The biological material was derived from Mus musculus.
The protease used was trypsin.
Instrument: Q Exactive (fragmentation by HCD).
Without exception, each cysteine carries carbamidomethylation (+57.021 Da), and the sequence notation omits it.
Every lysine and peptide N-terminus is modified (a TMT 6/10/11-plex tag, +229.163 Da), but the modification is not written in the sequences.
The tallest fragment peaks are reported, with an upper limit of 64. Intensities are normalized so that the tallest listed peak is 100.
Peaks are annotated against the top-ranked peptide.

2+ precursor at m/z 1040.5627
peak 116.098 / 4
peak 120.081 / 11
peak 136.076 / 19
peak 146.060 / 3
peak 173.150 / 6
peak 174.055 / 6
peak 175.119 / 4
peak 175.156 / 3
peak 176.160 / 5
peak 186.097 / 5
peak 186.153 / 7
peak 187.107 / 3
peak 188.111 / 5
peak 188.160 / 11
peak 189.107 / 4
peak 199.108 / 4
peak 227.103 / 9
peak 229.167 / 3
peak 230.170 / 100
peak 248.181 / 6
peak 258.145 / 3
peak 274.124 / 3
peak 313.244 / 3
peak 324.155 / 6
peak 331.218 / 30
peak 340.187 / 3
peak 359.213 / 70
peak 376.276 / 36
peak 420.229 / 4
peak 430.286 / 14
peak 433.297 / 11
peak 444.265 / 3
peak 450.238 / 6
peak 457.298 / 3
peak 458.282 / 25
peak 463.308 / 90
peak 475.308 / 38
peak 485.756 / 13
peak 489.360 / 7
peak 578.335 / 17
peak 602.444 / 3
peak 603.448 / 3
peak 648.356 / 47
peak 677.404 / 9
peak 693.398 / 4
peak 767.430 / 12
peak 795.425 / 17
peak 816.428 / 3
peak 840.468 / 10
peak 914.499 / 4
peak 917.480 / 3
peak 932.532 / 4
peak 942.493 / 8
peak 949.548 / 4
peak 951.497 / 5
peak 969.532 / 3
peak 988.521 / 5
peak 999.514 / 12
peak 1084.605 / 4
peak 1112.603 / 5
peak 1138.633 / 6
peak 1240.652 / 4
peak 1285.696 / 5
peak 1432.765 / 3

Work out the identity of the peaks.
120.081 -> immonium F, 136.076 -> immonium Y, 230.170 -> cleaved tag, 331.218 -> a1, 359.213 -> b1, 376.276 -> y1, 430.286 -> a2, 458.282 -> b2, 463.308 -> y2, 578.335 -> y3, 648.356 -> b3, 677.404 -> y4, 767.430 -> a4, 795.425 -> b4, 840.468 -> y5, 914.499 -> a5, 942.493 -> b5, 951.497 -> y6-NH3, 999.514 -> b6, 1084.605 -> a7, 1112.603 -> b7, 1138.633 -> y8, 1240.652 -> b8, 1285.696 -> y9, 1432.765 -> y10

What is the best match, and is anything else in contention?
EVW[+3.9949]FFGLQYVDSK (prob. 0.90)

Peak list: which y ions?
y1, y2, y3, y4, y5, y8, y9 and y10.

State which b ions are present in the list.
b1, b2, b3, b4, b5, b6, b7 and b8.